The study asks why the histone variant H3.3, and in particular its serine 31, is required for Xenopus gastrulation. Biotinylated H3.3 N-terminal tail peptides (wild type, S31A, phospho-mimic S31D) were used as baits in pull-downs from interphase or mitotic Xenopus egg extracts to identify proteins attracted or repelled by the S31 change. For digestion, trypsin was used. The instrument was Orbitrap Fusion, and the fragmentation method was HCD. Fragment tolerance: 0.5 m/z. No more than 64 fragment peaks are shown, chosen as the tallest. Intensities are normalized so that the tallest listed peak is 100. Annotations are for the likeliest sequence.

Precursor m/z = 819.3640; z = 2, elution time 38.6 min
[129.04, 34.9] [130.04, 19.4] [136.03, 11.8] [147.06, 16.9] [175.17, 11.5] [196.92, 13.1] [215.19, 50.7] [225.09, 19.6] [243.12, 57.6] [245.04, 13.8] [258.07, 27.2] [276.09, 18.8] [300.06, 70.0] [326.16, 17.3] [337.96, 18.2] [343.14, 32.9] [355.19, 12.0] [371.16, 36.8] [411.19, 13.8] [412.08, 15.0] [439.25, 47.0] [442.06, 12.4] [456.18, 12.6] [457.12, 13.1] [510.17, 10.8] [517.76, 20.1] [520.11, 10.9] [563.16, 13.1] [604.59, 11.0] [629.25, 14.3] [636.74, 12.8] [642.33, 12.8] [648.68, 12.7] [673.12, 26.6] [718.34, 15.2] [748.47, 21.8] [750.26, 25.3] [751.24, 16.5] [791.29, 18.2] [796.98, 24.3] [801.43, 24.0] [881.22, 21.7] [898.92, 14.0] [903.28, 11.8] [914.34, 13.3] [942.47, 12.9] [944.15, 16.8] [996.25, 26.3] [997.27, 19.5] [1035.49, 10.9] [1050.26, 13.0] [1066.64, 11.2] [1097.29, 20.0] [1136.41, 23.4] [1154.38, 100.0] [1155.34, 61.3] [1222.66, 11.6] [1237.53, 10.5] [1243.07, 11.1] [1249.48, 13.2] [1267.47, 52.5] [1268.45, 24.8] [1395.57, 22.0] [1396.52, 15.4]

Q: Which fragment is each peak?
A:
y1-H2O: 129.04
y1: 147.06
a2: 215.19
b2-H2O: 225.09
b2: 243.12
y2-H2O: 258.07
y2: 276.09
b3: 300.06
a4: 343.14
b4: 371.16
a5: 456.18
y4: 520.11
b7: 642.33
y6: 750.26
y7: 881.22
y8: 996.25
y8 M+1: 997.27
y9: 1097.29
y10-H2O: 1136.41
y10: 1154.38
y10 M+1: 1155.34
y11-H2O: 1249.48
y11: 1267.47
y11 M+1: 1268.45
y13: 1395.57
y13 M+1: 1396.52

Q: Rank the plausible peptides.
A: LEGALGTDMTEDEEK [0.99]

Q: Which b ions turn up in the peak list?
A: b2, b3, b4 and b7.